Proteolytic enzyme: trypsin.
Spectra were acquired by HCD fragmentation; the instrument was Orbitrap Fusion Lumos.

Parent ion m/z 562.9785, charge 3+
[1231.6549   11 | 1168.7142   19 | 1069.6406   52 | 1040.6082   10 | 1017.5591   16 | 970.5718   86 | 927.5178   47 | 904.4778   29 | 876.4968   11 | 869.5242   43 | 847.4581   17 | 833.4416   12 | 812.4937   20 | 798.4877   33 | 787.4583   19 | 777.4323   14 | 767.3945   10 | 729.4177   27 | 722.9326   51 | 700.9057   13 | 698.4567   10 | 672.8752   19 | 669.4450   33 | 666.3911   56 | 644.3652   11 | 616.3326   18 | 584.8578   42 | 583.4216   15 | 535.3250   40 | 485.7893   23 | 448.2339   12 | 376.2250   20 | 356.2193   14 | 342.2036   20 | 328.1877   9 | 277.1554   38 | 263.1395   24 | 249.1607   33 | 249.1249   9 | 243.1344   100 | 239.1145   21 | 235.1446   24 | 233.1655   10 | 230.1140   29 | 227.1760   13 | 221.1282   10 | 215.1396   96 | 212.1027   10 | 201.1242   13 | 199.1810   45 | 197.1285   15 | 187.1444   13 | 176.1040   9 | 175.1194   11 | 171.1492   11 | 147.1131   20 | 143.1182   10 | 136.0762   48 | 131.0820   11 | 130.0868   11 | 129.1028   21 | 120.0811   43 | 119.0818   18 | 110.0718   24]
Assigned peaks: {"y1": 147.1131, "y7": 833.4416, "y8": 904.4778, "y9": 1017.5591, "y11": 1231.6549, "y11++": 616.3326, "y12++": 672.8752, "y13++": 729.4177, "b2": 230.1140, "y1-H2O": 129.1028, "y1-NH3": 130.0868, "y6-NH3": 644.3652, "b2-H2O": 212.1027}
Top hit: TQLIDVIAD(cam)KADLSK, outside chance; or TQLIDVIADKAD(cam)LSK, outside chance
Measured neutral mass: 1685.914 Da